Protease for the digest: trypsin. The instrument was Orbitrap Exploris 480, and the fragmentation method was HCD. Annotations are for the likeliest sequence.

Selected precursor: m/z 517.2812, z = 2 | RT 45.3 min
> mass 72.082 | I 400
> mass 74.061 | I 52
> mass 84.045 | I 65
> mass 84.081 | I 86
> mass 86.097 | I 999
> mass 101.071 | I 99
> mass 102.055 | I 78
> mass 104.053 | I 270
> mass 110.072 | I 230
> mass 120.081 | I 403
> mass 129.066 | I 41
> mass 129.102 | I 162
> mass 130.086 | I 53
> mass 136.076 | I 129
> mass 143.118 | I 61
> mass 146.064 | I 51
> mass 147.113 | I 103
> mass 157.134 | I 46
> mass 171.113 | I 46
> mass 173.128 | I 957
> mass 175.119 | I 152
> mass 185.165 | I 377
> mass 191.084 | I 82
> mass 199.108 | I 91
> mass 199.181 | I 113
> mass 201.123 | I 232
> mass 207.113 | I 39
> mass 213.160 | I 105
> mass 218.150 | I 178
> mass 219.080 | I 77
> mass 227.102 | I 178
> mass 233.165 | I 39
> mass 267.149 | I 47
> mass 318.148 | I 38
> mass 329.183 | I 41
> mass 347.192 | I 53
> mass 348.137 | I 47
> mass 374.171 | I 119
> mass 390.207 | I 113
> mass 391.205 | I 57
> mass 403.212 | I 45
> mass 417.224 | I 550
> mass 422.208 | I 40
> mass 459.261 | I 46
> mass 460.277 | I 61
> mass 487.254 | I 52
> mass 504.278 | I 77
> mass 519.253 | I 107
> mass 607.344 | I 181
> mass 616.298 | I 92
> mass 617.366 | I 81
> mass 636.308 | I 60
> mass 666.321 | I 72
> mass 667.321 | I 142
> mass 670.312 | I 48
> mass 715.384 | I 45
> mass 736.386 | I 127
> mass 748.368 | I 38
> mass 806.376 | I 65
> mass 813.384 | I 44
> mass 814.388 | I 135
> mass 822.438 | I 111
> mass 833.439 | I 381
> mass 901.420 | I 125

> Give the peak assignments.
72.082 [imm V] | 74.061 [a1] | 84.045 [imm E-18] | 84.081 [imm K-17] | 86.097 [imm L/I] | 102.055 [imm E] | 120.081 [imm F] | 129.102 [y1-18] | 130.086 [y1-17] | 147.113 [y1] | 173.128 [a2] | 199.108 [int. PE-28] | 201.123 [b2] | 218.150 [y2] | 227.102 [int. PE] | 329.183 [y3-18] | 347.192 [y3] | 374.171 [int. PEF] | 417.224 [y7^2] | 460.277 [y4] | 487.254 [int. PEFI] | 607.344 [y5] | 616.298 [int. PEFIE] | 736.386 [y6] | 833.439 [y7]

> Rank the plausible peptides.
TVPEFIEAK
How sure: 99%
Runners-up: n/a
Probable co-eluting peptide: MSFFEGSAR [z=2] - 175.119 [y1] | 219.080 [b2] | 390.207 [y4] | 519.253 [y5] | 666.321 [y6] | 813.384 [y7]